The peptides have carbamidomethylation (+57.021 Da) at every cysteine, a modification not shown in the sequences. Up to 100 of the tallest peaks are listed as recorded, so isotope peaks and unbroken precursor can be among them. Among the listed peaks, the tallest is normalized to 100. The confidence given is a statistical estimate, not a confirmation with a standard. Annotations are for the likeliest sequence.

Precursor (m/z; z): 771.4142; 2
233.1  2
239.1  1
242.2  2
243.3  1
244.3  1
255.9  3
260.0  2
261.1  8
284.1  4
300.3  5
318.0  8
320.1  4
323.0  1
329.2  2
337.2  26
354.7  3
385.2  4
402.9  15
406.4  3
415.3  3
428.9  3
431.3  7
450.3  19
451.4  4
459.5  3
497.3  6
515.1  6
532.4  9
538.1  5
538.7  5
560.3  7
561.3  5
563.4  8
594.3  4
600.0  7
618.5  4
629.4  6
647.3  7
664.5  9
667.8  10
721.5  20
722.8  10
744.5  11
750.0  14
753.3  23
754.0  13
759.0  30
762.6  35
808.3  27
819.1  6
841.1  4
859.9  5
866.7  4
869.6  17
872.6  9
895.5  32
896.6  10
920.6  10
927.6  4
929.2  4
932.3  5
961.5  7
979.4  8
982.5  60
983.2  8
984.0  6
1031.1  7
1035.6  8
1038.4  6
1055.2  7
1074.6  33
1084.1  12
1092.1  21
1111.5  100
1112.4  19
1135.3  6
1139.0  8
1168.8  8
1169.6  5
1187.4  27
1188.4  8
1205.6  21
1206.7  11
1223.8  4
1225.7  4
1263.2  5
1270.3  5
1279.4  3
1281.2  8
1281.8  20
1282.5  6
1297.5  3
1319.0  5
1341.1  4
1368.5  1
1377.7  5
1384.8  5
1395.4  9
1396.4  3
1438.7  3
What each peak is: [(337.2, "y2 +W[Trp->Kynurenin]K"), (450.3, "y3 +L"), (563.4, "y4 +I"), (664.5, "y5 +T"), (721.5, "y6 +G"), (808.3, "y7 +S"), (895.5, "y8 +S"), (982.5, "y9 +S"), (1111.5, "y10 +E"), (1281.8, "y12 +GI"), (261.1, "b2 +LF"), (318.0, "b3 +G"), (431.3, "b4 +I"), (560.3, "b5 +E"), (979.4, "b10"), (1205.6, "b12 +IL"), (320.1, "y2-NH3"), (300.3, "b3-H2O"), (629.4, "b6-H2O"), (961.5, "b10-H2O"), (1074.6, "b11-H2O"), (1377.7, "b13-H2O"), (233.1, "a2"), (532.4, "a5"), (762.6, "prec-H2O²⁺"), (451.4, "y3 M+1"), (896.6, "y8 M+1"), (1112.4, "y10 M+1"), (1206.7, "b12 M+1")]
Hits:
#1 LFGIESSSGTILW[Trp->Kynurenin]K (0.90)
Mods: oxidation to kynurenine on W13
Elemental formula: C71H112N16O22
Error: +0.1 ppm
Matched intensity: 52%
Order not shown by the fragments: L1-F2, W13-K14

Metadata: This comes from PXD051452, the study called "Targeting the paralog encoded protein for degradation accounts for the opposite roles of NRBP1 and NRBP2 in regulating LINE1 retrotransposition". The specimen is from Homo sapiens. CHAPS lysis, anti-NRBP1/2 or IgG immunoprecipitation on Protein G Dynabeads, 4–12% Bis-Tris gel, in-gel trypsin digestion; nanoLC C18 on LTQ Orbitrap XL (TOP5) or Orbitrap Elite (TOP25), data-dependent acquisition. Sample details: strain: MCF-7; material: cells; extract: immunoprecipitate, in-gel trypsin digest. The proteins were cleaved with trypsin. Fragment m/z values are accurate only to about 0.5.